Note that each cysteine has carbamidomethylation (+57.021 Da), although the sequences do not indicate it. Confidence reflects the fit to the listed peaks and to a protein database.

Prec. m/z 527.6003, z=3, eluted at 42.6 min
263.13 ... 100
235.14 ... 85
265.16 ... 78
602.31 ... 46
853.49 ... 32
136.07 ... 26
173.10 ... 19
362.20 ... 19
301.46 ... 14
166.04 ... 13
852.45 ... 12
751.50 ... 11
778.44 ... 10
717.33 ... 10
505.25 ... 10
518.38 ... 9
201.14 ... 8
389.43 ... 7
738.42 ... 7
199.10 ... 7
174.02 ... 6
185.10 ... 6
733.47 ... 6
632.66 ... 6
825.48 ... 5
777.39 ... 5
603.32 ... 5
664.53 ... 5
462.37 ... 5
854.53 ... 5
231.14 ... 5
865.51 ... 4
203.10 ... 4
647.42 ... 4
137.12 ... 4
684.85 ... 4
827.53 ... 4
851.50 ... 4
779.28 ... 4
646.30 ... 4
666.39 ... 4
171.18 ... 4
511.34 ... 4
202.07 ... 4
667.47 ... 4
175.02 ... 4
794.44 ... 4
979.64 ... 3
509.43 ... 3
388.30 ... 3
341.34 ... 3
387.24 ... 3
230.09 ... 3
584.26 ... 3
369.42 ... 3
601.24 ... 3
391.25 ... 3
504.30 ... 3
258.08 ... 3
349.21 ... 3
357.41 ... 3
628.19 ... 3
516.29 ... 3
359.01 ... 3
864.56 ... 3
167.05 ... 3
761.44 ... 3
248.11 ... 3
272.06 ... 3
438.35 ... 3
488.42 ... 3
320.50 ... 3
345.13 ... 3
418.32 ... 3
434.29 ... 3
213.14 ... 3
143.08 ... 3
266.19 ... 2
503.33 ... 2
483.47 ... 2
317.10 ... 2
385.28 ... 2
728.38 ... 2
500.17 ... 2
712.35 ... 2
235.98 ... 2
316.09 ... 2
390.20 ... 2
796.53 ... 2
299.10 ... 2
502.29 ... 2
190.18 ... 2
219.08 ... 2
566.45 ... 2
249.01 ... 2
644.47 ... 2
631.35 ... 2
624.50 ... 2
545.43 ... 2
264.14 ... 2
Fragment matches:
602.31 → y4
173.10 → y2++
751.50 → b7
717.33 → y5
505.25 → y3
185.10 → y1
603.32 → y4 isotope
462.37 → b4
979.64 → b9
864.56 → b8
345.13 → y2
First choice: K[+8.0142]VLISDSLDPCCR[+10.0083]
Probability: 99%
Other candidates: -
Calculated monoisotopic mass: 1579.7817 Da; Precursor error: -1.7 ppm; Share of listed intensity explained: 15%; Bonds covered: 7 of 12; From protein: D-3-phosphoglycerate dehydrogenase (PHGDH, O43175); Precursor neutral mass: 1579.779 Da

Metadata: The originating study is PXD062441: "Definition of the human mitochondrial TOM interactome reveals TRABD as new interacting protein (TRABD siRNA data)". Source organism: Homo sapiens. Sample details: strain: HEK293 Flp-In T-REx; material: whole cell lysate; medium: SILAC DMEM high glucose with 10% dialyzed FBS; time: 72 h after siRNA transfection; silac mix: TRABD siRNA versus non-targeting siRNA. Digestion protease: trypsin. Note that the data were acquired on Orbitrap Ascend with HCD fragmentation. Fragment m/z values are accurate only to about 0.5.